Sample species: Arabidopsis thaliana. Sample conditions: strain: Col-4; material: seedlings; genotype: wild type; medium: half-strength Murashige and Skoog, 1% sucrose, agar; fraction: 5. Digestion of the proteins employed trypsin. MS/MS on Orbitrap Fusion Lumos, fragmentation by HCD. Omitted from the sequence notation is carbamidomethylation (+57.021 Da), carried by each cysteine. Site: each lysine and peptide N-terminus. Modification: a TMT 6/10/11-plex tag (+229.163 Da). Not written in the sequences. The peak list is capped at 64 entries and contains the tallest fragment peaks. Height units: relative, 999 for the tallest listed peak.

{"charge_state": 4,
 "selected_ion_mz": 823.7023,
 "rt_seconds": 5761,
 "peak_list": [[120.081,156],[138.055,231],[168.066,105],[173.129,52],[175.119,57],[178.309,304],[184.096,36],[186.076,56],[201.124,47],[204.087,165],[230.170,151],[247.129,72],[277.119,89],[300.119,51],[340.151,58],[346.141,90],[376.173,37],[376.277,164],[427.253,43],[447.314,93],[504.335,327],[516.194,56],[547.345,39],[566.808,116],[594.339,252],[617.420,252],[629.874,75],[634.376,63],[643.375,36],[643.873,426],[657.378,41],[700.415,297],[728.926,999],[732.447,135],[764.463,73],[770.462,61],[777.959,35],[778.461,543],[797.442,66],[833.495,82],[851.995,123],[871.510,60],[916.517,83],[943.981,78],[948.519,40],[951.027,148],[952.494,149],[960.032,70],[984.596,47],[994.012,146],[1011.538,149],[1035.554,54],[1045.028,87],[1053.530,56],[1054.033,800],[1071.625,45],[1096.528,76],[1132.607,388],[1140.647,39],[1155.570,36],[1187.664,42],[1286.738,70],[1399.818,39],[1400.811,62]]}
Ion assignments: [(376.277, "y1 +K"), (447.314, "y2 +A"), (504.335, "y3 +G"), (617.420, "y4 +L"), (732.447, "y5 +D"), (833.495, "y6 +T"), (948.519, "y7 +D"), (1035.554, "y8 +S"), (1132.607, "y9 +P"), (566.808, "y9 2+"), (1187.664, "b7"), (594.339, "b7 2+"), (1286.738, "b8 +V"), (643.873, "b8 2+"), (1399.818, "b9 +I"), (700.415, "b9 2+"), (728.926, "b10 2+ +G"), (778.461, "b11 2+ +V"), (851.995, "b12 2+ +F"), (916.517, "b13 2+ +E"), (960.032, "b14 2+ +S"), (951.027, "b14-H2O 2+"), (173.129, "int SL-CO"), (201.124, "int SL"), (277.119, "int FE"), (300.119, "int PSD"), (516.194, "int PSDTD"), (120.081, "imm F"), (230.170, "tag ion"), (1400.811, "b9 isotope")]
Suggested sequence: SKPETGEVIGVFESLQPSDTDLGAK
Estimated probability: 99%
Mass error: -1.6 ppm
Matched intensity: 61%
Bonds covered: 17 of 24
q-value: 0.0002
Measured neutral mass: 3290.780 Da
Order not shown by the fragments: S1-E7, L15-Q16